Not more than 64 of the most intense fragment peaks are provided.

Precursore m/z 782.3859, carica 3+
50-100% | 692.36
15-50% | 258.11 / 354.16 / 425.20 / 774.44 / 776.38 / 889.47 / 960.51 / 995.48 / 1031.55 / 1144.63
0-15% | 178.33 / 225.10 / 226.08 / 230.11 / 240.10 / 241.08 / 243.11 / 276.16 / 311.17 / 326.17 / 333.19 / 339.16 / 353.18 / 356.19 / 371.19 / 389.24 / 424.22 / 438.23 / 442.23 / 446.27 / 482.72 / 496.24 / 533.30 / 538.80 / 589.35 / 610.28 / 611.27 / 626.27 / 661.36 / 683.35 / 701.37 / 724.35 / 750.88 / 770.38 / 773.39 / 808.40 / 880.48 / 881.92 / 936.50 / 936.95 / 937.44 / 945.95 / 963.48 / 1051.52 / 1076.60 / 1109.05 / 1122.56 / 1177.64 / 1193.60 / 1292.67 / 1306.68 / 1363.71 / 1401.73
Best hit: QNIVQM(ox)N(deam)HADTPVYQTVIEK (secure, 98%)
Elemental formula: C101H161N27O35S
Explained intensity: 27%
Cleavages seen: 15 of 19
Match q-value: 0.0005
Assignments: 225.10 b2-H2O; 226.08 b2-NH3; 243.11 b2; 276.16 y2; 339.16 b3-NH3; 356.19 b3; 389.24 y3; 438.23 b4-NH3; 482.72 b8-H2O++; 538.80 y9++; 589.35 y5; 626.27 b11-H2O++; 750.88 y13++; 776.38 parent-H2O+++; 808.40 y14++; 880.48 y7; 881.92 y15++; 936.95 y16-H2O++; 937.44 y16-NH3++; 945.95 y16++; 963.48 y17-CH4SO++; 995.48 y17++; 1076.60 y9; 1109.05 y19++; 1177.64 y10; 1292.67 y11; 1363.71 y12

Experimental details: Species listed for the study: Yarrowia lipolytica and Rhodotorula toruloides. Sample details: strain: IFO0880; material: cells; method: label-free data-dependent acquisition, Orbitrap Fusion Lumos. Cleaved with trypsin. Fragmentation mode: HCD.